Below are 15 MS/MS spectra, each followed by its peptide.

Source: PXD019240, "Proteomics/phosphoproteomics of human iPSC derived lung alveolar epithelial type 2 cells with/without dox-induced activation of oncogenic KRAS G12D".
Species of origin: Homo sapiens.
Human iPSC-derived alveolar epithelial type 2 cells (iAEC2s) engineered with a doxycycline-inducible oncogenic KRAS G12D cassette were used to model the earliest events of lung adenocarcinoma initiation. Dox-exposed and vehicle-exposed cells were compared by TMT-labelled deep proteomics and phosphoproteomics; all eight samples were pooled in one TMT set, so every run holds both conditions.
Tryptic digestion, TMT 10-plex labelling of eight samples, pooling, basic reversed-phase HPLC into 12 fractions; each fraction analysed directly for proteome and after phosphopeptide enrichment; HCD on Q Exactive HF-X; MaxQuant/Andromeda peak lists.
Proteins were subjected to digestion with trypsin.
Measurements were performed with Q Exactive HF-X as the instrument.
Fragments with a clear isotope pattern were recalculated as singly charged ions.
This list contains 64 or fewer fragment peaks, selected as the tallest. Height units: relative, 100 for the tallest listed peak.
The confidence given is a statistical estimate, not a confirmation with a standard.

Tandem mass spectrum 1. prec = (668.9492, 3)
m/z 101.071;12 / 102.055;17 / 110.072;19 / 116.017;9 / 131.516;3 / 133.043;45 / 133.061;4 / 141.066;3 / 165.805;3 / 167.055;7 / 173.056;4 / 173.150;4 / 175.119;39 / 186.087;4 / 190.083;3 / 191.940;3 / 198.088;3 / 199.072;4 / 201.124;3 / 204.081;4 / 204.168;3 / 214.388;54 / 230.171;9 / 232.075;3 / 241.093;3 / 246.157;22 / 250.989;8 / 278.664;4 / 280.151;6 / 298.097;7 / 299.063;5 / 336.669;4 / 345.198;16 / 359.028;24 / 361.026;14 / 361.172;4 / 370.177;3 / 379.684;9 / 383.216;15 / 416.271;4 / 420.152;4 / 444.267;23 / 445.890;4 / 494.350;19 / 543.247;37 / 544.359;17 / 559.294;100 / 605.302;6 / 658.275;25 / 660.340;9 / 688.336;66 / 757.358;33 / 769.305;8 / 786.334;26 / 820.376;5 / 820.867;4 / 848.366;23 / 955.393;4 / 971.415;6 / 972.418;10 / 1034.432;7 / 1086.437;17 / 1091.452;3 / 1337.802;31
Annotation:
* 175.119 = y1
* 246.157 = y2
* 383.216 = y3
* 543.247 = y4
* 658.275 = y5
* 786.334 = y6
* 971.415 = y8
* 1086.437 = y9
* 345.198 = b1
* 444.267 = b2
* 559.294 = b3
* 688.336 = b4
* 848.366 = b5
* 1034.432 = b7
* 1091.452 = b8
* 769.305 = y6-NH3
* 416.271 = a2
* 660.340 = a4
* 820.376 = a5
* 173.056 = internal DG
* 186.087 = internal GQ
* 204.081 = internal C(cam)A-CO
* 232.075 = internal C(cam)A
* 298.097 = internal C(cam)H
* 101.071 = imm Q
* 102.055 = imm E
* 110.072 = imm H
* 133.043 = imm C(cam)
* 230.171 = cleaved tag
Rank 1: (tmt)-DVDEC(cam)ADGQQDC(cam)HAR
Conf.: 99%

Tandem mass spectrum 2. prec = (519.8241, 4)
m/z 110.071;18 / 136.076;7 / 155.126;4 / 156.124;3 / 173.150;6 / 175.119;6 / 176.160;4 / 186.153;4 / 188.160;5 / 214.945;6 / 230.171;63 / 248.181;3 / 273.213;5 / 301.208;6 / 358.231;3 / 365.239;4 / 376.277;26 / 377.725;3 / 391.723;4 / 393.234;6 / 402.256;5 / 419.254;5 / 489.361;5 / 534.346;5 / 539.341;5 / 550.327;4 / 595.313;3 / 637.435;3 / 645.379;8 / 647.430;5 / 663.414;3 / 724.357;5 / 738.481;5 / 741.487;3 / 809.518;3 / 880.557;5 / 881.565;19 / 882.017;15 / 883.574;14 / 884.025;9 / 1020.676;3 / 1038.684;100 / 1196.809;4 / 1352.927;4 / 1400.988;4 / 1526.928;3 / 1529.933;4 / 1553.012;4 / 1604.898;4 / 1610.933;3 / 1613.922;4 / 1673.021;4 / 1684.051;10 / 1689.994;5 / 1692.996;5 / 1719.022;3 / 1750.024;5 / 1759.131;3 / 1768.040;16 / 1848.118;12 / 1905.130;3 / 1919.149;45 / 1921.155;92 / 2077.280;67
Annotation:
* 376.277 = y1
* 539.341 = y2
* 1352.927 = y5
* 741.487 = y6++
* 1553.012 = y7
* 1684.051 = y8
* 393.234 = b1
* 595.313 = b3
* 724.357 = b4
* 365.239 = a1
* 136.076 = imm Y
* 230.171 = cleaved tag
Rank 1: (tmt)-YMAEVK(tmt)K(tmt)YK(tmt)
Conf.: 90%

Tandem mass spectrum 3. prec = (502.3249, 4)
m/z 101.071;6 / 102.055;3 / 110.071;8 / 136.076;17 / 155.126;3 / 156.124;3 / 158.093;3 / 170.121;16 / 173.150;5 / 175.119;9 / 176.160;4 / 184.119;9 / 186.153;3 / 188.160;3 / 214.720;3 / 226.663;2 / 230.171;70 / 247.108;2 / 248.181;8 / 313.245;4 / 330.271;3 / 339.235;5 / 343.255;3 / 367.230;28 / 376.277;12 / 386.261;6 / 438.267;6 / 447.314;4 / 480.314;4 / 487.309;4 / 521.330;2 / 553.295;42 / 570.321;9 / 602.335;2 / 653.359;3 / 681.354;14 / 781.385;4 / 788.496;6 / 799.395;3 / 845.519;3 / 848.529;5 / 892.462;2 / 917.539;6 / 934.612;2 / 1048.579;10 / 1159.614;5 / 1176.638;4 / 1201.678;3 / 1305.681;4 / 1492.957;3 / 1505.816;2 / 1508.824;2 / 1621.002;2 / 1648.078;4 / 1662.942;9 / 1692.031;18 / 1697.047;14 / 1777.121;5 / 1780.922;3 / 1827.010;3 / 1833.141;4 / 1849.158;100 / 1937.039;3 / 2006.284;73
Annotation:
* 376.277 = y1
* 934.612 = y4
* 1648.078 = y9
* 602.335 = b4
* 2006.284 = precursor
* 102.055 = imm E
* 230.171 = cleaved tag
Rank 1: (tmt)-ESGVLK(tmt)SNK(tmt)K(tmt)
Conf.: 90%

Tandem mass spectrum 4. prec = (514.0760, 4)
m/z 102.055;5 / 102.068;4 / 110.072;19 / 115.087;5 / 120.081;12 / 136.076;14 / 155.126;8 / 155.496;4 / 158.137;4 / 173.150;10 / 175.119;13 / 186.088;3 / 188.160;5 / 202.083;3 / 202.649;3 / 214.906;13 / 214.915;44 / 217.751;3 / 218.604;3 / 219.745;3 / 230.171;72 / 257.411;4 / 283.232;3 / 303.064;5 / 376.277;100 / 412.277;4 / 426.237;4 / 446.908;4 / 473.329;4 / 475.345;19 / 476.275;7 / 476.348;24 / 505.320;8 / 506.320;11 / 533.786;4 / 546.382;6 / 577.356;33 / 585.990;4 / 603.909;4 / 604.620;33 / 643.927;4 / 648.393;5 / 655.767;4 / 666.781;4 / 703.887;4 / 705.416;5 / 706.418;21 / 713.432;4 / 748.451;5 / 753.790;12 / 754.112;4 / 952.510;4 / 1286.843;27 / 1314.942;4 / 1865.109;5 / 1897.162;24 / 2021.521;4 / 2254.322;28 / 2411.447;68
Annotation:
* 376.277 = y1
* 505.320 = y2
* 1286.843 = b5
* 643.927 = b5++
* 102.055 = imm E
* 136.076 = imm Y
* 230.171 = cleaved tag
Rank 1: (tmt)-K(tmt)K(tmt)INDYVEK(tmt)
Conf.: 90%

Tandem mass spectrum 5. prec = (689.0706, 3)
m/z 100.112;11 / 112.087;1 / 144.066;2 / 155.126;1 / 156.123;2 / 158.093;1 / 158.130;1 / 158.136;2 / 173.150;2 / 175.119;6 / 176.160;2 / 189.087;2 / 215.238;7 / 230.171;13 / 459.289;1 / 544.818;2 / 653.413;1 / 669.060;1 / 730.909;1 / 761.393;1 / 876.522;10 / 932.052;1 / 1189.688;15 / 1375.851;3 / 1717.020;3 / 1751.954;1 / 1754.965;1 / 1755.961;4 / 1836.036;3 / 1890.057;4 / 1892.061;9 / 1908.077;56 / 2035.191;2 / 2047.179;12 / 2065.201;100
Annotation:
* 175.119 = y1
* 761.393 = y7
* 1189.688 = y9
* 876.522 = b4
* 1375.851 = b7
* 1717.020 = b10
* 158.093 = y1-NH3
* 2065.201 = precursor
* 112.087 = imm R-NH3
* 230.171 = cleaved tag
Rank 1: (tmt)-SK(tmt)SDAK(tmt)AVQNSSR
Conf.: 90%

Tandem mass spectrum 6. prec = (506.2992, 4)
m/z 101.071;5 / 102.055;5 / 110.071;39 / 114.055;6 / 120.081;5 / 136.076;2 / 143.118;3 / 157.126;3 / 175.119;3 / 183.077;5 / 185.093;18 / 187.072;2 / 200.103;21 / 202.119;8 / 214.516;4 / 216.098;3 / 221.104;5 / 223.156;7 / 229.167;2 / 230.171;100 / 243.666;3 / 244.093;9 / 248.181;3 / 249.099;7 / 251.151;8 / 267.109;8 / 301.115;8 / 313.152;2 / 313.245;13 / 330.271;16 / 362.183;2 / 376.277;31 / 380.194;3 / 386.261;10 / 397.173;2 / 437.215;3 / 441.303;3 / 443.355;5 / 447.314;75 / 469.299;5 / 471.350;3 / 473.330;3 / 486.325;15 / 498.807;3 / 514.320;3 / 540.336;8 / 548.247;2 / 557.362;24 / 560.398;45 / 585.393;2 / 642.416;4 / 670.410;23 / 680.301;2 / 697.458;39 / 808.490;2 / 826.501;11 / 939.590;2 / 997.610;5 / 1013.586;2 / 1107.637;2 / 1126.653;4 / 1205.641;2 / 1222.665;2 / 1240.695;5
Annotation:
* 376.277 = y1
* 447.314 = y2
* 560.398 = y3
* 697.458 = y4
* 826.501 = y5
* 939.590 = y6
* 498.807 = y7++
* 114.055 = b1
* 185.093 = b2
* 313.152 = b3
* 670.410 = b4
* 808.490 = y5-H2O
* 1107.637 = y8-H2O
* 1222.665 = y9-NH3
* 642.416 = a4
* 187.072 = internal EG
* 200.103 = internal AQ
* 216.098 = internal NE-CO
* 223.156 = internal HL-CO
* 244.093 = internal NE
* 249.099 = internal EH-H2O
* 251.151 = internal HL
* 267.109 = internal EH
* 301.115 = internal NEG
* 362.183 = internal LEH-H2O
* 380.194 = internal LEH
* 437.215 = internal GLEH
* 443.355 = internal K(tmt)I-CO
* 471.350 = internal K(tmt)I
* 486.325 = internal QK(tmt)
* 557.362 = internal AQK(tmt)
* 585.393 = internal K(tmt)IN
* 101.071 = imm Q
* 102.055 = imm E
* 110.071 = imm H
* 230.171 = cleaved tag
Rank 1: (ac)-AAQK(tmt)INEGLEHLAK(tmt)
Conf.: 99%

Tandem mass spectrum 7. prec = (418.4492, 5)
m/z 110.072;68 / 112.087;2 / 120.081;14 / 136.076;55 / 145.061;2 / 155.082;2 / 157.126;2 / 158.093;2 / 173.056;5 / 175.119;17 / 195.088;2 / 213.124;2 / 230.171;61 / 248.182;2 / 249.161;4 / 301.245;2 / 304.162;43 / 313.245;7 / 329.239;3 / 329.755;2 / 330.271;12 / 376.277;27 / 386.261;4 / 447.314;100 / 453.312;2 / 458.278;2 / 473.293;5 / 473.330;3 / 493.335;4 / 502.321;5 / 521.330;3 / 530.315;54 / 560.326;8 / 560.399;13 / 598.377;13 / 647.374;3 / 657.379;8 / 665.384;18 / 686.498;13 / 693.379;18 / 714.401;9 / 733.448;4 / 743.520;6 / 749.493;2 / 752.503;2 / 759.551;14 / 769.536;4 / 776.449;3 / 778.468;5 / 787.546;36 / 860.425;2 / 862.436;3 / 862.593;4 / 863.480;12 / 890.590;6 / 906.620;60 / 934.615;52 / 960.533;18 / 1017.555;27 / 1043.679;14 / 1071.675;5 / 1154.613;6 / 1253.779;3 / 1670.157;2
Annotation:
* 175.119 = y1
* 304.162 = y2
* 776.449 = y4
* 863.480 = y5
* 960.533 = y6
* 1017.555 = y7
* 1154.613 = y8
* 329.239 = b1
* 686.498 = b2
* 787.546 = b3
* 934.615 = b4
* 1071.675 = b5
* 158.093 = y1-NH3
* 769.536 = b3-H2O
* 301.245 = a1
* 759.551 = a3
* 906.620 = a4
* 1043.679 = a5
* 560.326 = internal SK(tmt)D
* 657.379 = internal PSK(tmt)D
* 110.072 = imm H
* 112.087 = imm R-NH3
* 120.081 = imm F
* 230.171 = cleaved tag
Rank 1: (tmt)-VK(tmt)TFHGPSK(tmt)DER
Conf.: 99%

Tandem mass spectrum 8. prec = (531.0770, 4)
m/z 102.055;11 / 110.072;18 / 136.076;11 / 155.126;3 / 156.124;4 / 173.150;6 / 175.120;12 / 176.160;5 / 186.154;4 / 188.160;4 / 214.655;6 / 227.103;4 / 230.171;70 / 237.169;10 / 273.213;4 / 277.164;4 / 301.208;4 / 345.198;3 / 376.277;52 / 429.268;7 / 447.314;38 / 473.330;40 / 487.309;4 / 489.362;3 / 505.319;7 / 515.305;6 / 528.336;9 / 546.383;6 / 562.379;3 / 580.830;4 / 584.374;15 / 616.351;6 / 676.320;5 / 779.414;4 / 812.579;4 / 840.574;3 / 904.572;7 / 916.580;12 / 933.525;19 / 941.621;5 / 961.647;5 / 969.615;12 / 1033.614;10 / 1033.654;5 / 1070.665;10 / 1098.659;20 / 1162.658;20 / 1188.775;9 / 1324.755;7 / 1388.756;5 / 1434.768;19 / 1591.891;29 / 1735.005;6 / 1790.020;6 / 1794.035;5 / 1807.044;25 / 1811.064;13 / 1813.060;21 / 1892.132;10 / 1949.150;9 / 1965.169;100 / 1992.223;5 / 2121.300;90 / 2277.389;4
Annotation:
* 376.277 = y1
* 505.319 = y2
* 961.647 = y4
* 1188.775 = y6
* 301.208 = b1
* 933.525 = b4
* 580.830 = b6++
* 487.309 = y2-H2O
* 273.213 = a1
* 2121.300 = precursor
* 102.055 = imm E
* 230.171 = cleaved tag
Rank 1: (tmt)-AC(cam)K(tmt)DLNVK(tmt)EK(tmt)
Conf.: 90%

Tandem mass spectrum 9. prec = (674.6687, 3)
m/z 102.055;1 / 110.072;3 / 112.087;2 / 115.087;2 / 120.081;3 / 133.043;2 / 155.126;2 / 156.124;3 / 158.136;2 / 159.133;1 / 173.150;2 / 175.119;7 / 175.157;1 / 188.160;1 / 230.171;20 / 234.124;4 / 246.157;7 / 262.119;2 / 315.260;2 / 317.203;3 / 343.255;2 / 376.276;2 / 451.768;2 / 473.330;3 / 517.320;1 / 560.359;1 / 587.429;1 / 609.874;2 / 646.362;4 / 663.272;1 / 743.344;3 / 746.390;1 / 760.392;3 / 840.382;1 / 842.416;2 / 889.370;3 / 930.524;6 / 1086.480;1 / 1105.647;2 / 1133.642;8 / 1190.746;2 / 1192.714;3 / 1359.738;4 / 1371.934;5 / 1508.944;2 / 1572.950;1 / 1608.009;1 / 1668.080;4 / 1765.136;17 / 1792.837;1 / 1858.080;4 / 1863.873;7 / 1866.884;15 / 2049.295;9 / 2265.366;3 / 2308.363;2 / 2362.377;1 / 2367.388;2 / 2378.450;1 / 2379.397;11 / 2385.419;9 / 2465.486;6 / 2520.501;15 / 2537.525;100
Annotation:
* 175.119 = y1
* 663.272 = y5
* 889.370 = y7
* 840.382 = y12++
* 343.255 = b1
* 1133.642 = b6
* 1359.738 = b8
* 760.392 = b9++
* 315.260 = a1
* 1105.647 = a6
* 102.055 = imm E
* 112.087 = imm R-NH3
* 133.043 = imm C(cam)
* 230.171 = cleaved tag
Rank 1: (tmt)-IC(cam)GK(tmt)SEPEC(cam)PAC(cam)R
Conf.: 90%

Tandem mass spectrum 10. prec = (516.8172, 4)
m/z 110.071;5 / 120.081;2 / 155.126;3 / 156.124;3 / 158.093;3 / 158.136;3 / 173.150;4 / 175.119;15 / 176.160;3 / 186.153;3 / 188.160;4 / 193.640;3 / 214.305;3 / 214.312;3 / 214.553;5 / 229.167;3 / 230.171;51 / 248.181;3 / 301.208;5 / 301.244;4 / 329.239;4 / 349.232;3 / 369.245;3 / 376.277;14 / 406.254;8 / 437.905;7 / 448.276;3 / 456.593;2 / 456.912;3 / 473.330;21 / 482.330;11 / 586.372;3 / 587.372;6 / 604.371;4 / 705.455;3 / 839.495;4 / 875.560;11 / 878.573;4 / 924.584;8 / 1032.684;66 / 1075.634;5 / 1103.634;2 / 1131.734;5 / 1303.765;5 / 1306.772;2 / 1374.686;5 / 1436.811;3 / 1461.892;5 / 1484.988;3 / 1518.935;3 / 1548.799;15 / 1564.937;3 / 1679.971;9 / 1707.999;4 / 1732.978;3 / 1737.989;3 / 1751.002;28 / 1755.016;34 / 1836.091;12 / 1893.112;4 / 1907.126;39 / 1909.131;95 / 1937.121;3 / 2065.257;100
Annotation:
* 376.277 = y1
* 473.330 = y2
* 604.371 = y3
* 1131.734 = y6
* 1103.634 = b6
* 1075.634 = a6
* 230.171 = cleaved tag
Rank 1: (tmt)-C(cam)GK(tmt)EGIK(tmt)MPK(tmt)
Conf.: 90%

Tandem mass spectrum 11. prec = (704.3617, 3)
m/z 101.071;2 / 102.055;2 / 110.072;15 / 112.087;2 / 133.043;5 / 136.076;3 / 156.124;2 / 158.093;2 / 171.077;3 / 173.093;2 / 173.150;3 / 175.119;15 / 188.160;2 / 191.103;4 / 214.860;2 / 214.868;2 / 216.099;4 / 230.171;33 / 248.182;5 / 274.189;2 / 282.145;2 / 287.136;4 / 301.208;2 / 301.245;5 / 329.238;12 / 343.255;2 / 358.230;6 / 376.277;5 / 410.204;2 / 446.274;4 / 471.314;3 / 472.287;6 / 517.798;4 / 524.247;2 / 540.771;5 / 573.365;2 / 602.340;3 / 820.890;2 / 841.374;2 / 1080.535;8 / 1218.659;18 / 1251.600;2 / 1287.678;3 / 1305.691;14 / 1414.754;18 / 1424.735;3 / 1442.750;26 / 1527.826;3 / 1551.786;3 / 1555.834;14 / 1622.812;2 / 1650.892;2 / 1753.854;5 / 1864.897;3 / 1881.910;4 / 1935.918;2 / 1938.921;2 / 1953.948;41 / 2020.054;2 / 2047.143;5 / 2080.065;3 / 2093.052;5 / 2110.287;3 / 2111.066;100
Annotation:
* 175.119 = y1
* 820.890 = y12++
* 1753.854 = y13
* 358.230 = b1
* 471.314 = b2
* 1551.786 = b9
* 1622.812 = b10
* 158.093 = y1-NH3
* 2111.066 = precursor
* 101.071 = imm Q
* 112.087 = imm R-NH3
* 133.043 = imm C(cam)
* 230.171 = cleaved tag
Rank 1: (tmt)-QLC(cam)C(cam)C(cam)SVGK(tmt)AWGAR
Conf.: 90%

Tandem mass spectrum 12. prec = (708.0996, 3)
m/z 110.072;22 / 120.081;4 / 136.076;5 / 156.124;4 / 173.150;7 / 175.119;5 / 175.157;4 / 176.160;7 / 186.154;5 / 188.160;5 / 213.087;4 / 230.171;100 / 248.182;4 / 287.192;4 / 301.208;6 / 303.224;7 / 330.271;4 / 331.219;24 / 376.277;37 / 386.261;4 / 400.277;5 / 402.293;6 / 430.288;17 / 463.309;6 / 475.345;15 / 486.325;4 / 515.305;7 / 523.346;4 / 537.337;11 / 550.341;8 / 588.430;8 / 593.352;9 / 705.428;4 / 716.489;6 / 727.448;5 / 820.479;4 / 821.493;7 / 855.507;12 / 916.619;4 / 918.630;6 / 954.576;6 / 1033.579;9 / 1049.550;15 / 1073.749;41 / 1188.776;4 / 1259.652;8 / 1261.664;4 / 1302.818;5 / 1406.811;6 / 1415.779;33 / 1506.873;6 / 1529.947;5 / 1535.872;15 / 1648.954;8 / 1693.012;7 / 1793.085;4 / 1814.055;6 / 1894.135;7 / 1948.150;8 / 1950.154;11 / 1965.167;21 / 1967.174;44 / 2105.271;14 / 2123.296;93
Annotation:
* 376.277 = y1
* 475.345 = y2
* 588.430 = y3
* 716.489 = y4
* 1073.749 = y5
* 1188.776 = y6
* 1302.818 = y7
* 1529.947 = y9
* 1693.012 = y10
* 331.219 = b1
* 430.288 = b2
* 593.352 = b3
* 820.479 = b5
* 1049.550 = b7
* 1406.811 = b8
* 303.224 = a1
* 402.293 = a2
* 136.076 = imm Y
* 230.171 = cleaved tag
Rank 1: (tmt)-TVYNLNDK(tmt)QIVK(tmt)
Conf.: 99%

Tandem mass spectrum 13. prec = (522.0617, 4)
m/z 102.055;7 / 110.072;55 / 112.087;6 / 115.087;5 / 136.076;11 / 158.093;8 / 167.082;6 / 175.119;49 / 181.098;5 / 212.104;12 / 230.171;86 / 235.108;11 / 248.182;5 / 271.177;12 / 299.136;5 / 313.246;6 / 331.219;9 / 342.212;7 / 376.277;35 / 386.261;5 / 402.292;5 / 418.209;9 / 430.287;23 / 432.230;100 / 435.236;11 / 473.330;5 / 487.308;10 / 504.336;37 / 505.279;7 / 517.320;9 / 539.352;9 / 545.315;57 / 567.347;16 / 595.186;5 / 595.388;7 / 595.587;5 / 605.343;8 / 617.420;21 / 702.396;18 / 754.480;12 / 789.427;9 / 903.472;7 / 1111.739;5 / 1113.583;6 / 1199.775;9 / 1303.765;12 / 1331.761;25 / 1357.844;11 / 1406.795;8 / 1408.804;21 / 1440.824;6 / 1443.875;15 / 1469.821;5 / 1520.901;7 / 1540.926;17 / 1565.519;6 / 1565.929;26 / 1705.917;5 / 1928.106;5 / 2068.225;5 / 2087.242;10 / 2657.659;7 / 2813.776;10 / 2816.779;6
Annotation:
* 376.277 = y1
* 504.336 = y2
* 617.420 = y3
* 754.480 = y4
* 1111.739 = y5
* 1443.875 = y9
* 1540.926 = y10
* 432.230 = b2
* 545.315 = b3
* 1331.761 = b9
* 487.308 = y2-NH3
* 517.320 = a3
* 1303.765 = a9
* 110.072 = imm H
* 230.171 = cleaved tag
Rank 1: (tmt)-SDIPSGTSK(tmt)HLQK(tmt)
Conf.: 99%

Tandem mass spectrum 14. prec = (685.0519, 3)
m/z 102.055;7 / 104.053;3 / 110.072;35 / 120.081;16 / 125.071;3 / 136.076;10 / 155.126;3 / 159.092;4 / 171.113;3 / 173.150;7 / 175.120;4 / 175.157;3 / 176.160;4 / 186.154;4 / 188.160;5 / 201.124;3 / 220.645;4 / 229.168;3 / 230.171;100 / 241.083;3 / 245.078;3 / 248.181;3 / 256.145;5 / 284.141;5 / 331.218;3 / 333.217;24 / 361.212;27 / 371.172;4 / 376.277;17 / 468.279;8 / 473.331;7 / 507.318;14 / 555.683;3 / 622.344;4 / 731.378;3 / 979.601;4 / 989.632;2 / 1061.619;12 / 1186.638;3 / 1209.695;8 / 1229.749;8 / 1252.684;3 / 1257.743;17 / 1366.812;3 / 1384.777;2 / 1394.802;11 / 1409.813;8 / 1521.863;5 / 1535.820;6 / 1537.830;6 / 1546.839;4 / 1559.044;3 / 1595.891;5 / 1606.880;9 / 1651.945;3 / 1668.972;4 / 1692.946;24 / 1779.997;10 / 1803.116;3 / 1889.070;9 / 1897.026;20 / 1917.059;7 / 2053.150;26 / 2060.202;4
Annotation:
* 376.277 = y1
* 507.318 = y2
* 622.344 = y3
* 979.601 = y4
* 1209.695 = y6
* 1409.813 = y8
* 1595.891 = y9
* 1692.946 = y10
* 361.212 = b1
* 731.378 = b4
* 1546.839 = b9
* 333.217 = a1
* 2053.150 = precursor
* 371.172 = internal PWS
* 102.055 = imm E
* 104.053 = imm M
* 159.092 = imm W
* 230.171 = cleaved tag
Rank 1: (tmt)-MPWSITEK(tmt)DMK(tmt)
Conf.: 99%

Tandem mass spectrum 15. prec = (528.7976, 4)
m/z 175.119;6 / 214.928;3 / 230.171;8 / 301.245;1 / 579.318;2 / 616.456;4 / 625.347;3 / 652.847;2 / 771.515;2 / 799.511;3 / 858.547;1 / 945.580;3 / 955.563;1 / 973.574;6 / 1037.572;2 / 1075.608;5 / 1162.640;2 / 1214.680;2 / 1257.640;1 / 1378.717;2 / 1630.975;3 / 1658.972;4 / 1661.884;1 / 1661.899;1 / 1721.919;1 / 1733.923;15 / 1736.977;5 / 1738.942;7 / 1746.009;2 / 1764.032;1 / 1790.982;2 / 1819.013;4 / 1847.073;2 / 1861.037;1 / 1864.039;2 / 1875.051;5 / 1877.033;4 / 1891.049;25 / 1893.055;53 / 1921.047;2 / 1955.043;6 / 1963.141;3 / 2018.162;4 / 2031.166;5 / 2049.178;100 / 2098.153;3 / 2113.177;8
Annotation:
* 175.119 = y1
* 1075.608 = y8
* 1162.640 = y9
* 1378.717 = y11
* 1037.572 = b5
* 799.511 = b3-CH4SO
* 973.574 = b5-CH4SO
* 1214.680 = b8-CH4SO
* 1658.972 = b10-CH4SO
* 1746.009 = b11-CH4SO
* 1921.047 = b12-NH3
* 230.171 = cleaved tag
Rank 1: (tmt)-M(ox)K(tmt)ESSPSGSK(tmt)SQR
Conf.: 90%